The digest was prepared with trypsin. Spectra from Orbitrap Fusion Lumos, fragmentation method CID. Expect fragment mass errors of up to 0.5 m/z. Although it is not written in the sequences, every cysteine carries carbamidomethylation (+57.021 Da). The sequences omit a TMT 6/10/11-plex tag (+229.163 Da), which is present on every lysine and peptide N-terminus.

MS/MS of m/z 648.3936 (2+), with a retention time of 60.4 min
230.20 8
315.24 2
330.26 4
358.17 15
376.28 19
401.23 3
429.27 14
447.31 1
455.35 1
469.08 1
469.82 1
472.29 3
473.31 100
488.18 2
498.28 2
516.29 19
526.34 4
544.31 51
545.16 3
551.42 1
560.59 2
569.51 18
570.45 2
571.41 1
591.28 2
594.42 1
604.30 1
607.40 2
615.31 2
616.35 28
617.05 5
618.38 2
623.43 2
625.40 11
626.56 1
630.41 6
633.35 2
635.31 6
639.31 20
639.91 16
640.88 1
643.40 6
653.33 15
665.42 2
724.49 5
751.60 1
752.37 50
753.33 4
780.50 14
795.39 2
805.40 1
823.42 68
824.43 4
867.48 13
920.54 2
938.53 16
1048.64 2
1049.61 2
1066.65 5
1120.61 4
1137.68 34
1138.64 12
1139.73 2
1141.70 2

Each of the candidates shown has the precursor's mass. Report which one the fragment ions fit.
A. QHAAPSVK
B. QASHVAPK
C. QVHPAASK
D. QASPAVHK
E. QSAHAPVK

B.

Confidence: 99%
Assignments:
330.26  a1
358.17  b1
376.28  y1
401.23  a2
429.27  b2
473.31  y2
498.28  b3-H2O
516.29  b3
526.34  y3-H2O
544.31  y3
545.16  y3 isotope
625.40  y4-H2O or a4
635.31  b4-H2O
639.31  precursor-H2O 2+
643.40  y4
653.33  b4
724.49  a5
752.37  b5
753.33  b5 isotope
780.50  y5
823.42  b6
824.43  b6 isotope
867.48  y6
938.53  y7